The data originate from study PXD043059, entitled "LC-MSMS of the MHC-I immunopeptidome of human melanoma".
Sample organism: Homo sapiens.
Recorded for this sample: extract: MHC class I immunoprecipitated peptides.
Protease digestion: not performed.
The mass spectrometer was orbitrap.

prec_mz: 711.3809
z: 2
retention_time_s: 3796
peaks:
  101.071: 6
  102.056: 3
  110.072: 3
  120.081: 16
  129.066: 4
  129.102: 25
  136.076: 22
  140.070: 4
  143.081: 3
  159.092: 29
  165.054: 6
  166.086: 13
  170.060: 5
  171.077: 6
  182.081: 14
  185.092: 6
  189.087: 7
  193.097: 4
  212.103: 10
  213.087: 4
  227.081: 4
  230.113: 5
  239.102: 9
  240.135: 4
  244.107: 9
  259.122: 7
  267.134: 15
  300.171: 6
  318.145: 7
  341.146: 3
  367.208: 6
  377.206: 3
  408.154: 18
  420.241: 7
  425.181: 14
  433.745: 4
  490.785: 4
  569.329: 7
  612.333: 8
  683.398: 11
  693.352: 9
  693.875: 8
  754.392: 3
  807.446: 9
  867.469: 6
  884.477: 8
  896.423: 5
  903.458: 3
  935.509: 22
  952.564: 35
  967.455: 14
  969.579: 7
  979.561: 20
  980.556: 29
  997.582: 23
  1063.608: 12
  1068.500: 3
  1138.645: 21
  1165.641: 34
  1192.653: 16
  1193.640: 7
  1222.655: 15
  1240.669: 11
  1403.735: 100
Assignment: QTEKQRIIWGY
Estimated confidence: 99%
Next best: none in contention
PTMs: none
Chemical formula: C65H100N18O18
Precursor error: +0.7 ppm
Matched intensity: 48%
Backbone bonds with an ion: 8 of 10
Protein match: UDP-glucose:glycoprotein glucosyltransferase 1 (UGGT1, Q9NYU2)
Taxon: Homo sapiens
Observed mass: 1420.747 Da
Residues the ladder does not order: Q1-T2, R6-I7
Fragment assignments: y1+ at 182.081 | y2+ at 239.102 | y3+ at 425.181 | y6+ at 807.446 | y7+ at 935.509 | y8+ at 1063.608 | y9+ at 1192.653 | b2+ at 230.113 | b7+ at 884.477 | b8+ at 997.582 | b10+ at 1240.669 | b2-H2O+ at 212.103 | b2-NH3+ at 213.087 | b3-H2O+ at 341.146 | b6-NH3+ at 754.392 | b6-H2O++ at 377.206 | b7-NH3+ at 867.469 | b7-H2O++ at 433.745 | b8-H2O+ at 979.561 | b8-NH3+ at 980.556 | b8-NH3++ at 490.785 | b9-H2O+ at 1165.641 | b10-H2O+ at 1222.655 | b10-NH3++ at 612.333 | a1+ at 101.071 | a8+ at 969.579 | WG internal at 244.107 | IW internal at 300.171 | Imm-E at 102.056 | Imm-Y at 136.076 | Imm-W at 159.092